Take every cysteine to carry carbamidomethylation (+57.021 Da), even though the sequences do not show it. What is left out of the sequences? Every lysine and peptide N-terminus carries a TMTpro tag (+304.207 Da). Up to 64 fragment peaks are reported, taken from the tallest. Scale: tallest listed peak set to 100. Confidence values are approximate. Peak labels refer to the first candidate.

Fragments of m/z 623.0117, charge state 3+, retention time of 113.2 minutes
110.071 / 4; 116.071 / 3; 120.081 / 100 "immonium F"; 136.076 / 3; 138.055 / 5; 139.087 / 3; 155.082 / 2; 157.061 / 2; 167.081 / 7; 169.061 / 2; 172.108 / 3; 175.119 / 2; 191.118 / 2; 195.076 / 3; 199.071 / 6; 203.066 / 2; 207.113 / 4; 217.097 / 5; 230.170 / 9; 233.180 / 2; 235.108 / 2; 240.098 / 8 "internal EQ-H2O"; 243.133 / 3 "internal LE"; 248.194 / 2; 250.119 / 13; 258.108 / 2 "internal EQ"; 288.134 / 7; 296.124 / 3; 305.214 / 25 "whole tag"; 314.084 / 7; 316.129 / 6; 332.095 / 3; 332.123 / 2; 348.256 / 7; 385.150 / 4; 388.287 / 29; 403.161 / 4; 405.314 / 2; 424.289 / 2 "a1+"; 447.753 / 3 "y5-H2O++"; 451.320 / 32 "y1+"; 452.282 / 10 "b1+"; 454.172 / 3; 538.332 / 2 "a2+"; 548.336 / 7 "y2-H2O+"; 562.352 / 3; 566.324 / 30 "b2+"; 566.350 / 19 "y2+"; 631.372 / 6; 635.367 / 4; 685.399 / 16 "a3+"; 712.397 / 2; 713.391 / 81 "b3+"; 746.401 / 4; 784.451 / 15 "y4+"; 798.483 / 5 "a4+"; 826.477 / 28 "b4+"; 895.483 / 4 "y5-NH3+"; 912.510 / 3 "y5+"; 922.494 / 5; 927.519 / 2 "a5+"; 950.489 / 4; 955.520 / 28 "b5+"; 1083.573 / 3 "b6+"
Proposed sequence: FNFLEQAFDK (prob. 99%)
Chemical formula: C76[13C]14H133N15[15N]4O23; Calculated mass: 1866.0173 Da; Mass error: -2.1 ppm; Intensity explained: 69%; Backbone bonds with an ion: 8 of 9; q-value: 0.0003; Organism: Rattus norvegicus; Order not fixed by the main ion series: A7-F8

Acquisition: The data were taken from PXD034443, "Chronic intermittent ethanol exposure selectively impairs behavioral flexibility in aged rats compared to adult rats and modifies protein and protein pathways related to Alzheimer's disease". The sample analysed here came from Rattus norvegicus. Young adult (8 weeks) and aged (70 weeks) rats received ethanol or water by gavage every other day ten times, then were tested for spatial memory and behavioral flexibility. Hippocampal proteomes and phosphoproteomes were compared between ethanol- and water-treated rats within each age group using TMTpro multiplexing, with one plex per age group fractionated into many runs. Conditions of this sample: material: hippocampus; time: aged (70 weeks old at start); extract: phosphopeptide enrichment; tmt mix: ethanol gavage and water gavage rats; fraction: 5. Proteolysis: trypsin. Tandem mass spectra were obtained on Q Exactive HF.